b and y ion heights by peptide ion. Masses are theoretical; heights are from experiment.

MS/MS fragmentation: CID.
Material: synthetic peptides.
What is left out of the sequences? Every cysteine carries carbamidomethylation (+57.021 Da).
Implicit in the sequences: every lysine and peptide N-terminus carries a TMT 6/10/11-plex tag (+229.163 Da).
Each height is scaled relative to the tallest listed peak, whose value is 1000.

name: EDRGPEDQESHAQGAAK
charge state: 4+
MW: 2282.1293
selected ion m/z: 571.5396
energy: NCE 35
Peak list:
{315.674, 60} <b3^2> | {344.185, 30} <b4^2> | {352.219, 30} <y5^2>
{359.213, 60} <b1> | {376.276, 340} <y1> | {387.737, 30} <y6^2>
{419.225, 20} <y10^3> | {447.313, 580} <y2> | {456.267, 70} <y7^2>
{457.232, 120} <b6^2> | {474.240, 90} <b2> | {499.783, 310} <y8^2>
{500.581, 260} <y12^3> | {503.897, 860} <b11^3> | {514.746, 730} <b7^2>
{518.350, 470} <y3> | {527.576, 710} <b12^3> | {551.939, 140} <y14^3>
{564.304, 70} <y9^2> | {575.371, 500} <y4> | {578.775, 50} <b8^2>
{589.269, 720} <b14^3> | {603.973, 130} <y15^3> | {612.949, 200} <b15^3>
{628.333, 110} <y10^2> | {630.341, 50} <b3> | {636.628, 200} <b16^3>
{642.315, 80} <y16^3> | {643.297, 1000} <b9^2> | {685.847, 130} <y11^2>
{686.813, 580} <b10^2> | {687.362, 340} <b4> | {703.430, 300} <y5>
{750.368, 40} <y12^2> | {755.342, 670} <b11^2> | {774.467, 150} <y6>
{790.861, 440} <b12^2> | {798.894, 40} <y13^2> | {827.405, 30} <y14^2>
{883.401, 10} <b14^2> | {1028.485, 20} <b7>
//

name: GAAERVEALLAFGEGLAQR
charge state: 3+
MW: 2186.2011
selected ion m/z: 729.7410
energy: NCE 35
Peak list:
{244.153, 10} <y4^2> | {287.192, 30} <b1> | {303.178, 30} <y2>
{357.708, 220} <b5^2> | {358.229, 100} <b2> | {374.215, 50} <y3>
{407.243, 50} <b6^2> | {429.266, 80} <b3> | {439.230, 20} <y8^2>
{471.764, 580} <b7^2> | {487.299, 40} <y4> | {507.283, 240} <b8^2>
{531.291, 10} <y10^2> | {544.320, 710} <y5> | {558.308, 210} <b4>
{563.825, 560} <b9^2> | {620.367, 1000} <b10^2> | {623.351, 20} <y12^2>
{655.885, 900} <b11^2> | {673.363, 120} <y6> | {687.872, 20} <y13^2>
{714.410, 40} <b5> | {730.384, 20} <y7> | {757.930, 220} <b13^2>
{813.478, 20} <b6> | {815.457, 220} <y15^2> | {822.451, 490} <b14^2>
{850.962, 460} <b15^2> | {877.453, 550} <y8> | {879.979, 50} <y16^2>
{907.504, 210} <b16^2> | {915.497, 70} <y17^2> | {942.521, 200} <b7>
{948.490, 540} <y9> | {951.016, 70} <y18^2> | {1007.052, 230} <b18^2>
{1013.558, 30} <b8> | {1061.574, 230} <y10> | {1126.642, 80} <b9>
{1174.658, 100} <y11> | {1239.726, 70} <b10> | {1245.695, 220} <y12>
{1310.763, 80} <b11> | {1374.738, 40} <y13> | {1457.831, 20} <b12>
{1473.806, 70} <y14>
//

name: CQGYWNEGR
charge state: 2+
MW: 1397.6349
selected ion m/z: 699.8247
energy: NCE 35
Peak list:
{232.140, 420} <y2> | {238.117, 10} <y4^2> | {361.183, 70} <y3>
{390.201, 330} <b1> | {412.688, 40} <y6^2> | {441.199, 70} <y7^2>
{475.226, 140} <y4> | {505.228, 30} <y8^2> | {518.259, 320} <b2>
{575.281, 360} <b3> | {661.305, 410} <y5> | {738.344, 1000} <b4>
{824.369, 160} <y6> | {881.390, 580} <y7> | {924.424, 580} <b5>
{1009.449, 400} <y8> | {1038.466, 500} <b6> | {1167.509, 980} <b7>
{1224.531, 280} <b8>
//